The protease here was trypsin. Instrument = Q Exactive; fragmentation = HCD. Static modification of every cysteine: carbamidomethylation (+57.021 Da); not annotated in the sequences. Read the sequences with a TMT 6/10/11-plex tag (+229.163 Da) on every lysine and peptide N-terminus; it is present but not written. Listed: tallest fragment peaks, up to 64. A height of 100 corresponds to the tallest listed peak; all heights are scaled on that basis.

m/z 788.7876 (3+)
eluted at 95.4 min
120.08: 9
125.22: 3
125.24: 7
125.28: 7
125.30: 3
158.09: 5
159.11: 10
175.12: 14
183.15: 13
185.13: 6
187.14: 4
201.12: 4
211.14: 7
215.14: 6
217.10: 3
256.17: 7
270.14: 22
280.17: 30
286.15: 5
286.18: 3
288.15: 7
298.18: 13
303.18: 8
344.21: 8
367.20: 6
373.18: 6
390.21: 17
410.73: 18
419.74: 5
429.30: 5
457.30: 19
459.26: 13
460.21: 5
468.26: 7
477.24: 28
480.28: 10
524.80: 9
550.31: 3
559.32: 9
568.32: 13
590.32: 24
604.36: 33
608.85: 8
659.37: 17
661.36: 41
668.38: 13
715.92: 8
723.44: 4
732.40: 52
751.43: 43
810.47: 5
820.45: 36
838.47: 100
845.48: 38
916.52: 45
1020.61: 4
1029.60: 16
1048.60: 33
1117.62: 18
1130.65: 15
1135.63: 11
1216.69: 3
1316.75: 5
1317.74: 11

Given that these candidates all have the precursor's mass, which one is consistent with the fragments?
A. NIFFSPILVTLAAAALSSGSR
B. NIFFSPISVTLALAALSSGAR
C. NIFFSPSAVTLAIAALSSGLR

Best fit: B

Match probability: 99%
Labelled peaks:
* 175.12 = y1
* 303.18 = y3
* 390.21 = y4
* 477.24 = y5
* 590.32 = y6
* 661.36 = y7
* 732.40 = y8
* 845.48 = y9
* 916.52 = y10
* 1029.60 = y11
* 1130.65 = y12
* 1316.75 = y14
* 344.21 = b1
* 457.30 = b2
* 604.36 = b3
* 751.43 = b4
* 838.47 = b5
* 1048.60 = b7
* 1135.63 = b8
* 158.09 = y1-NH3
* 286.15 = y3-NH3
* 373.18 = y4-NH3
* 460.21 = y5-NH3
* 820.45 = b5-H2O
* 1117.62 = b8-H2O
* 1216.69 = b9-H2O
* 1317.74 = b10-H2O
* 429.30 = a2
* 723.44 = a4
* 810.47 = a5
* 1020.61 = a7
* 183.15 = internal-PI-CO
* 185.13 = internal-LA
* 187.14 = internal-TL-CO
* 201.12 = internal-IS
* 211.14 = internal-PI
* 215.14 = internal-TL
* 256.17 = internal-ALA
* 270.14 = internal-SVT-H2O
* 280.17 = internal-SPI-H2O
* 286.18 = internal-TLA
* 288.15 = internal-SVT
* 298.18 = internal-SPI
* 120.08 = imm(F)